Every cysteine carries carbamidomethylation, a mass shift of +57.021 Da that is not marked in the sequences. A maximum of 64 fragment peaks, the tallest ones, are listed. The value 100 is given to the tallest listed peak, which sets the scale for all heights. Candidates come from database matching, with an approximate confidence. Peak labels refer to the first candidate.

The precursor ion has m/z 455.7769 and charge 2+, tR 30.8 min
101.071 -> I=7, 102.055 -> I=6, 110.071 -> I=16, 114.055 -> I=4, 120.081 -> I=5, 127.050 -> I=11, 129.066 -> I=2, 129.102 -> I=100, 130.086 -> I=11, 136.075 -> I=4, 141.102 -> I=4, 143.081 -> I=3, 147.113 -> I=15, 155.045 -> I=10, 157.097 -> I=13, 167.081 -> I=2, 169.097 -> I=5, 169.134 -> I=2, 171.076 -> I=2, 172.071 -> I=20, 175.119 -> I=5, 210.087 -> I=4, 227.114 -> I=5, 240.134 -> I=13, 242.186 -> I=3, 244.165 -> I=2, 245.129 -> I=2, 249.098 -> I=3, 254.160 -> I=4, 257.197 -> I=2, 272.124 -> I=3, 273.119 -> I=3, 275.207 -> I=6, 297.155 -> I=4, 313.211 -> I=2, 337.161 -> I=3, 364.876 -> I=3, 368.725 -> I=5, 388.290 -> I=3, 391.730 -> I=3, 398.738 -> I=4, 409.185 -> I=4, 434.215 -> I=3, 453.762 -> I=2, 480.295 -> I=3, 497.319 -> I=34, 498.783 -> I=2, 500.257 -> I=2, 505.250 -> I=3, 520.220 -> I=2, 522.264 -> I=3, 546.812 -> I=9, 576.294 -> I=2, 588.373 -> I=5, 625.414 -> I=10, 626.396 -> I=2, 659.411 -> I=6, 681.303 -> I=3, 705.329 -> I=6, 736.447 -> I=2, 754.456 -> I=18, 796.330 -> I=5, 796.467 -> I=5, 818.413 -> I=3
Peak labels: 147.11 is y1+ +K; 244.17 is y2+ +P; 497.32 is y4+ +PR; 625.41 is y5+ +K; 313.21 is y5++; 754.46 is y6+ +E; 157.10 is b2+ +GV; 130.09 is y1-NH3+; 480.30 is y4-NH3+; 736.45 is y6-H2O+; 368.73 is y6-H2O++; 129.10 is a2+; 254.16 is int. PR; 102.06 is imm. E
Proposed sequence: GVEKPRPK
Match probability: 98%
Mods: none
Precursor mass error: -0.4 ppm
From protein: Transcription termination/antitermination protein NusG (nusG, Q1LI15)
Location: 130-137
Taxon: Cupriavidus metallidurans
Order not fixed by the main ion series: G1-V2, P5-R6

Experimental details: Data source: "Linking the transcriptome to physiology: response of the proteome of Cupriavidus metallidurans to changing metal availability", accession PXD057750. The sample was taken from Cupriavidus metallidurans CH34. Recorded for this sample: medium: Tris-buffered mineral salt medium with sodium gluconate. Enzymatic digestion was performed using trypsin. Run on Orbitrap Exploris 480, fragmented with HCD.